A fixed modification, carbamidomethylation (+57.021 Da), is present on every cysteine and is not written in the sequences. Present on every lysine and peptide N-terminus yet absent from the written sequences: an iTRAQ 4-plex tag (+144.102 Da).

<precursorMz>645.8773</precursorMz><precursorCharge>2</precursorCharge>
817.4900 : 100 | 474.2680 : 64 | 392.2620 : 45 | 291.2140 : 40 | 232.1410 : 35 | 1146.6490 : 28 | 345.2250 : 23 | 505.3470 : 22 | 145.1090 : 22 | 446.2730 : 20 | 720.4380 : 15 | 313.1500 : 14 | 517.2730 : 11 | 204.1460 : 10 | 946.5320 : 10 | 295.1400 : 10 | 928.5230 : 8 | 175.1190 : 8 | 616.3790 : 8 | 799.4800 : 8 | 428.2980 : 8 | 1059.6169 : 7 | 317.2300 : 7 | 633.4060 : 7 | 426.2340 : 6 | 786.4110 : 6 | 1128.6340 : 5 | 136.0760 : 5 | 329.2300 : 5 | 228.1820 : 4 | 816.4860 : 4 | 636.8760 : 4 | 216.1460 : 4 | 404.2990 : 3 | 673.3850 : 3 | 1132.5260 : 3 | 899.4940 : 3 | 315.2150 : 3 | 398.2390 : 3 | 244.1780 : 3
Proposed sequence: SLEPSQLTK (0.99)
Modifications: only the fixed ones | Chemical formula: C51[13C]6H99N13[15N]2O18 | Mass error: -2.6 ppm | Matched intensity: 83% | Cleavages seen: 8 of 8 | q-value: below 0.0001 | From protein: Leucine rich repeat containing 37A (Lrrc37a, B1AWG4) | Position in protein: 3159-3167 | Protein's organism: Mus musculus | Precursor neutral mass: 1289.740 Da | Order taken from the database: none
Interpreted peaks: tag ion 145.1090, a(1)+ 204.1460, b(1)+ 232.1410, y(1)+ 291.2140, int(PSQ-H2O) 295.1400, int(PSQ) 313.1500, a(2)+ 317.2300, b(2)+ 345.2250, y(2)+ 392.2620, int(PSQL) 426.2340, a(3)+ 446.2730, b(3)+ 474.2680, y(3)+ 505.3470, y(4)-NH3+ 616.3790, y(4)+ 633.4060, prec-H2O++ 636.8760, y(5)+ 720.4380, b(6)+ 786.4110, y(6)-H2O+ 799.4800, y(6)+ 817.4900, b(7)+ 899.4940, y(7)-H2O+ 928.5230, y(7)+ 946.5320, y(8)+ 1059.6169

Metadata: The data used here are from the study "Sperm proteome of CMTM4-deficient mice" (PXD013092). Species sampled: Mus musculus. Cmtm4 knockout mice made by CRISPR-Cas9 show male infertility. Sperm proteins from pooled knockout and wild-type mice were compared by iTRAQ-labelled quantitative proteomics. Sample conditions: material: sperm; itraq mix: Cmtm4 knockout and wild type. Peptides were generated by digestion with trypsin. MS/MS acquired on Q Exactive.